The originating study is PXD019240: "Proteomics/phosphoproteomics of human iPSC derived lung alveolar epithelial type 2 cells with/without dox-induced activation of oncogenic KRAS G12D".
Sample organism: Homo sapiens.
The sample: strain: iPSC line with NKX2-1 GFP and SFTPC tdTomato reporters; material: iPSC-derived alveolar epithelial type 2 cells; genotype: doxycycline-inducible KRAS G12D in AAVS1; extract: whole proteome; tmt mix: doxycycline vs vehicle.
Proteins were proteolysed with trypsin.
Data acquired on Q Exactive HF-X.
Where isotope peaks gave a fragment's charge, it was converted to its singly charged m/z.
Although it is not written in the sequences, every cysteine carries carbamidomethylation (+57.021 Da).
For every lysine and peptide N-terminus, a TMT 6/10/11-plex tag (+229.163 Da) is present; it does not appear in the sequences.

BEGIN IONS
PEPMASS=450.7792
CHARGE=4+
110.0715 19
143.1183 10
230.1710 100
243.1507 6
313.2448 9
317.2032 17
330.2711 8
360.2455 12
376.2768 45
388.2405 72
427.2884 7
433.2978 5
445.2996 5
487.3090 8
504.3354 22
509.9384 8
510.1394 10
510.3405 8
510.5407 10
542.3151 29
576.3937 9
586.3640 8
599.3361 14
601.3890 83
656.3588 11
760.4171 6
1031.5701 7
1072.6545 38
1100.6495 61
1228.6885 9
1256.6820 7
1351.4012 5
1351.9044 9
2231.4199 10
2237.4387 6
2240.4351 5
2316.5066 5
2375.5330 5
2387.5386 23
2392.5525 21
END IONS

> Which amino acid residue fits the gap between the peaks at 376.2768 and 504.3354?
A residue mass of 128.0586, that of glutamine (Q), matches the observed gap of 128.0586.

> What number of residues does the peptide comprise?
The peptide is 12 residues long.

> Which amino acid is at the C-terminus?
Lysine, written K.

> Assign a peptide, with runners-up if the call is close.
SAPGGGSKVPQK
ID confidence: 0.99

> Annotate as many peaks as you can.
| m/z | ion |
|---|---|
| 376.2768 | y1 |
| 504.3354 | y2 |
| 601.3890 | y3 |
| 317.2032 | b1 |
| 388.2405 | b2 |
| 542.3151 | b4 |
| 599.3361 | b5 |
| 656.3588 | b6 |
| 1100.6495 | b8 |
| 487.3090 | y2-NH3 |
| 360.2455 | a2 |
| 1072.6545 | a8 |
| 427.2884 | int(SK-H2O) |
| 445.2996 | int(SK) |
| 230.1710 | tag ion |

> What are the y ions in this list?
y1, y2 and y3.

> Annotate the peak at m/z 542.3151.
Assignment for m/z 542.3151: b4, i.e. the first 4 residues (SAPG), charge 1+.

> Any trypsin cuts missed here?
n = 1; after K8.

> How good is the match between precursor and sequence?
Expected m/z 450.7791; deviation +0.2 ppm.